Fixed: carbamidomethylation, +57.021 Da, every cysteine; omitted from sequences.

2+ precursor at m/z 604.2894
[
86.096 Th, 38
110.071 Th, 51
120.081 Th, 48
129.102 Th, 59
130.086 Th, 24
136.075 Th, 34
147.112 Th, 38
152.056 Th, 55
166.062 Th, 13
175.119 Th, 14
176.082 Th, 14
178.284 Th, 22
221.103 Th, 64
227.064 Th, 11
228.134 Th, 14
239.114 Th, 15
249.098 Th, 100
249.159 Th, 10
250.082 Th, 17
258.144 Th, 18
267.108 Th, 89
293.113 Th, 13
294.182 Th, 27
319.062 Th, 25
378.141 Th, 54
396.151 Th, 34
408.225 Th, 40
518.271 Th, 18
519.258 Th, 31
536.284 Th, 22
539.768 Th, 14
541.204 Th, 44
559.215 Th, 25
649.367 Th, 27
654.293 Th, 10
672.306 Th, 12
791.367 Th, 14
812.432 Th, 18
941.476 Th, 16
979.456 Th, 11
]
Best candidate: EHEYIQNFK - very strong, 99%
Mods: none | Elemental formula: C55H78N14O17 | Monoisotopic mass: 1206.5669 Da | Precursor mass error: -2.2 ppm | Backbone bonds with an ion: 8 of 8 | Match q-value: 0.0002 | Source protein: Microtubule-associated protein RP/EB family member 1 (MAPRE1, Q15691)
Peak identities: 249.098 is b2-H2O | 267.108 is b2 | 129.102 is y1-H2O | 378.141 is b3-H2O | 110.071 is immonium H | 120.081 is immonium F | 541.204 is b4-H2O | 408.225 is y3 | 86.096 is immonium L/I | 147.112 is y1 | 396.151 is b3 | 136.075 is immonium Y | 519.258 is y4-NH3 | 649.367 is y5 | 294.182 is y2 | 559.215 is b4 | 130.086 is y1-NH3 | 536.284 is y4 | 812.432 is y6 | 518.271 is y4-H2O | 941.476 is y7 | 239.114 is a2 | 539.768 is y8++ | 293.113 is internal-EY | 672.306 is b5 | 654.293 is b5-H2O

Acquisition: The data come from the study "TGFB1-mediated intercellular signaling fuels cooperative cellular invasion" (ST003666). The sample comes from Homo sapiens. Sample details: material: conditioned medium; strain: follower subpopulation. Digestion enzyme: trypsin. The mass spectrometer used was Thermo Orbitrap Fusion Lumos Tribrid, with HCD as the fragmentation method.